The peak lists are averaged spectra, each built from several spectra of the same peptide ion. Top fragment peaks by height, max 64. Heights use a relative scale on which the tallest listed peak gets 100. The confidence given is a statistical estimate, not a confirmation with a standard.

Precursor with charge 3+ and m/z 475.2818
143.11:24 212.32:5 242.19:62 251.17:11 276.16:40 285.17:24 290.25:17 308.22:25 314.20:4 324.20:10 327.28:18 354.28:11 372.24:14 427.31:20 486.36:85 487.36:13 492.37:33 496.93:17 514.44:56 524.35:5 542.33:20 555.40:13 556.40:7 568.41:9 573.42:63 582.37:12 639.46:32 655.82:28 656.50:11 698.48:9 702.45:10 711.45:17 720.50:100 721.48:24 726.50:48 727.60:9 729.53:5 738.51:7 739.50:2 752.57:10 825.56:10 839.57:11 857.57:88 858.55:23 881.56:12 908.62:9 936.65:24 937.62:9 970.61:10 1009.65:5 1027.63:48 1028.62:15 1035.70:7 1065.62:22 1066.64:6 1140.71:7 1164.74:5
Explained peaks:
y2 276.16
y4 486.36
y5 573.42
y6 720.50
y7 857.57
y8 970.61
y8+++ 324.20
y9 1027.63
y9++ 514.44
y10 1140.71
y12++ 655.82
b10 1035.70
b12++ 639.46
y3-NH3 372.24
y5-H2O 555.40
y6-H2O 702.45
y9-H2O 1009.65
y4 iso1 487.36
y6 iso1 721.48
y7 iso1 858.55
y9 iso1 1028.62
Likeliest peptide: LVALGLHFSPLEK
Confidence in the match: 0.99
Modified residues: none
Chemical formula: C68H110N16O17
Order not shown by the fragments: V2-A3

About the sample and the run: Species of origin: Zea mays. Peptide fragmentation: HCD. Fragment tolerance: 0.5 m/z.